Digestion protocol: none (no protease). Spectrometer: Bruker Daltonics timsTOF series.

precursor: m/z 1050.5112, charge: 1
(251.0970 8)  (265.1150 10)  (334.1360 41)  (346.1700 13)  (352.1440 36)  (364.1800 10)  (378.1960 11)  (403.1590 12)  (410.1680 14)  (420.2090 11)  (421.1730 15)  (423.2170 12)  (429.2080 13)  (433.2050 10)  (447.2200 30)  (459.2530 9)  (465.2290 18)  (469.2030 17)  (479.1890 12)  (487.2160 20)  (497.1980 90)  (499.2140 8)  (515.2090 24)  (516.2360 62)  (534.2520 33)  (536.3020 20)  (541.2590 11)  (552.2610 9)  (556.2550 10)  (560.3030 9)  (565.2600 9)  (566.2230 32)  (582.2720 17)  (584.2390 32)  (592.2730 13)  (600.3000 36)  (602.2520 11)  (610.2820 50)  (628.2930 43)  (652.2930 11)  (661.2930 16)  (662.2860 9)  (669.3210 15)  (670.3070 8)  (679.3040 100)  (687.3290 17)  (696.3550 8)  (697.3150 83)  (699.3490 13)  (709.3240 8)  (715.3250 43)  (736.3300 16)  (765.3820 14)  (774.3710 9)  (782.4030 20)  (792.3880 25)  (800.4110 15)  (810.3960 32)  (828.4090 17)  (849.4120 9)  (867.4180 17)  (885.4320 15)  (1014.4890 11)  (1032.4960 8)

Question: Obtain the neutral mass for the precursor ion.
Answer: In daltons, 1049.504, from (m/z − 1.00728) × 1.

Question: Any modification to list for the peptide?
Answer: No, nothing to report.

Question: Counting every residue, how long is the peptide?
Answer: It has 9 residues.

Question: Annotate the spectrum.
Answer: y4 at 423.2170 | y5 at 536.3020 | y6 at 699.3490 | y7 at 800.4110 | b2 at 251.0970 | b3 at 352.1440 | b4 at 515.2090 | b5 at 628.2930 | b6 at 715.3250 | b7 at 828.4090 | b8 at 885.4320 | y7-H2O at 782.4030 | b4-H2O at 497.1980 | b5-H2O at 610.2820 | b6-H2O at 697.3150 | b7-H2O at 810.3960 | b8-H2O at 867.4180 | a4 at 487.2160 | a5 at 600.3000 | a6 at 687.3290 | parent-H2O at 1032.4960 | internal-YLS-H2O at 346.1700 | internal-YLS at 364.1800 | internal-TYL at 378.1960 | internal-TYLS at 465.2290 | internal-YTYL at 541.2590

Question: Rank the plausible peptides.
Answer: SYTYLSLGF
Chance of being right: 99%